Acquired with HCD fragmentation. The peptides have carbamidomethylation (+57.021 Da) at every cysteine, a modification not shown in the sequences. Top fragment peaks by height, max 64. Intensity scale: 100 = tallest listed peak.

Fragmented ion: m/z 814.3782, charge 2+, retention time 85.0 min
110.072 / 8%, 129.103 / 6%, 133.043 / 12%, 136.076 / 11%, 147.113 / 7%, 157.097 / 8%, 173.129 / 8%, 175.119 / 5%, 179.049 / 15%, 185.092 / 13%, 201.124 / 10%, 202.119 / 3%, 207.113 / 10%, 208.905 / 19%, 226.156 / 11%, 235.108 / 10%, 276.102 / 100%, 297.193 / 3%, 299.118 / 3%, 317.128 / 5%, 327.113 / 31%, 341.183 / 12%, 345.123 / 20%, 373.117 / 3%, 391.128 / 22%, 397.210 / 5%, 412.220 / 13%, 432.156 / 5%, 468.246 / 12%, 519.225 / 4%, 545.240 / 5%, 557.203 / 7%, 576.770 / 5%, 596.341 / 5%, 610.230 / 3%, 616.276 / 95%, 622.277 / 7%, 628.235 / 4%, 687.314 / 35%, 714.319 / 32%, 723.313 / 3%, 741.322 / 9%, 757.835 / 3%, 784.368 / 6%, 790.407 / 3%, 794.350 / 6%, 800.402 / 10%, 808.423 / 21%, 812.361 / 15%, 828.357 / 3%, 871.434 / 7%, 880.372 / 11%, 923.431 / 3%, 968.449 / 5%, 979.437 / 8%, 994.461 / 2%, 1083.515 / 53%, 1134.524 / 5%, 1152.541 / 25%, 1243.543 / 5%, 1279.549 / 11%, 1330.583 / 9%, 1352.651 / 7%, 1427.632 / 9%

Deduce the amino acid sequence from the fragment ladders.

The neutral mass calculated from the precursor m/z 814.3782 and charge 2+ is 1626.742 Da.

y-ion ladder, read starting at the C-terminus, from H2O plus a proton (19.018):
y1 179.049: +160.031 = C(+57.02)
y2 276.102: +97.053 = P
y3 391.128: +115.026 = D
y4 519.225: +128.097 = K
y5 616.276: +97.051 = P
y6 687.314: +71.038 = A
y7 800.402: +113.088 = L/I
y8 871.434: +71.032 = A
y10 1083.515: +212.081 = a gap that could be D + P
y11 1243.543: +160.028 = C(+57.02)
y12 1330.583: +87.040 = S
y13 1427.632: +97.049 = P
What is left from the last y ion to MH+: 200.12 = a gap that could be L/I + S, or T + V

b series (read from the N-terminus; start 1.007, a proton):
b2 201.124: +200.117 = a gap that could be L/I + S, or T + V
b ion 545.240: +344.116 = a gap (residues unknown)
b ion 828.357: +283.117 = a gap that could be P + W
b ion 1352.651: +524.294 = a gap (residues unknown)
From the final b ion to the whole peptide (MH+ minus water): 257.09 = a gap that could be C(+57.02) + P, or E + Q

What the steps support is [200.117]PSC[212.081]ALAPKDPC; they leave the rest open. L = Leu or Ile.

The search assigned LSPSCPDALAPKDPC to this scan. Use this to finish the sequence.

LS weighs 200.116, for the gap of 200.117.
PD weighs 212.080, for the gap of 212.081.
Peptide mass: 1626.738 Da (calculated).

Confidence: confident, 99%
Marked peaks: 133.04 = imm. C(cam), 157.10 = int. SP-CO, 173.13 = a2, 179.05 = y1, 185.09 = int. SP, 201.12 = b2, 226.16 = int. PK, 276.10 = y2, 297.19 = int. APK, 327.11 = int. PSC-H2O, 341.18 = int. PKD, 345.12 = int. PSC, 373.12 = y3-H2O, 391.13 = y3, 397.21 = int. PDAL, 412.22 = int. APKD, 432.16 = int. SPSC, 468.25 = int. PDALA, 519.23 = y4, 545.24 = b5, 557.20 = int. PSCPD, 616.28 = y5, 622.28 = y11++, 687.31 = y6, 714.32 = y13++, 757.84 = y14++, 800.40 = y7, 828.36 = b8, 871.43 = y8, 923.43 = b9-H2O, 968.45 = y9-H2O, 994.46 = b10-H2O, 1083.52 = y10, 1243.54 = y11, 1330.58 = y12, 1352.65 = b13, 1427.63 = y13